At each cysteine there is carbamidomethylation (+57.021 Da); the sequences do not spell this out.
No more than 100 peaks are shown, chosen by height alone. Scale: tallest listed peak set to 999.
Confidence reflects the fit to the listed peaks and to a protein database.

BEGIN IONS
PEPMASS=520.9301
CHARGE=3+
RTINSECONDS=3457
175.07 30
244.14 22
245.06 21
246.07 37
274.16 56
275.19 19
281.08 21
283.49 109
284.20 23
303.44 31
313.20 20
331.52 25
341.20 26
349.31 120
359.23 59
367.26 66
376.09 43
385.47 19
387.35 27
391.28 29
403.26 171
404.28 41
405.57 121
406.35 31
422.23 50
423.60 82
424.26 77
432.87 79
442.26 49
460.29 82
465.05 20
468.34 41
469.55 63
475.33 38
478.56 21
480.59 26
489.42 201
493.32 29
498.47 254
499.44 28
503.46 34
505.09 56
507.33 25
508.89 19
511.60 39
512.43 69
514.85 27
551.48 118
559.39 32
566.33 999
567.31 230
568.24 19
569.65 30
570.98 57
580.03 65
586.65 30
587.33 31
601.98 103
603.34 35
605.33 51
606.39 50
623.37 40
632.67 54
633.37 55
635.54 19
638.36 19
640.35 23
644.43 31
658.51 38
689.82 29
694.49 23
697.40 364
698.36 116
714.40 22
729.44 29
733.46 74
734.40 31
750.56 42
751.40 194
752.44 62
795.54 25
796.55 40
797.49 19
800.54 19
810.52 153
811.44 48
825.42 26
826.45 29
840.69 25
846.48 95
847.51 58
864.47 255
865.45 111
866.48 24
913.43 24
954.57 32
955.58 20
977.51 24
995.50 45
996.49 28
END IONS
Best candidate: SGTLTYQLMYEVR (prob. 0.99)
Modified residues: none
Formula: C69H109N17O22S
Calculated monoisotopic mass: 1559.7654 Da
Share of listed intensity explained: 63%
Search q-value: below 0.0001
Residues the ladder does not order: S1-T3
Assigned peaks: 175.07 is y1 | 246.07 is b3 | 274.16 is y2 | 341.20 is b4-H2O | 349.31 is y5++ | 359.23 is b4 | 403.26 is y3 | 404.28 is y3 isotope | 405.57 is y6++ | 442.26 is b5-H2O | 460.29 is b5 | 489.42 is b9-H2O++ | 498.47 is b9++ | 551.48 is y8++ | 566.33 is y4 | 567.31 is y4 isotope | 601.98 is y9++ | 623.37 is b6 | 697.40 is y5 | 698.36 is y5 isotope | 751.40 is b7 | 752.44 is b7 isotope | 810.52 is y6 | 811.44 is y6 isotope | 846.48 is b8-H2O | 847.51 is b8-H2O isotope | 864.47 is b8 | 865.45 is b8 isotope | 995.50 is b9 | 996.49 is b9 isotope

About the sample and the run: The sample originates from Cutibacterium granulosum DSM 20700. Digestion protease: trypsin. Recorded with CID fragmentation (instrument: Orbitrap Fusion Lumos). Fragment m/z values are accurate only to about 0.5.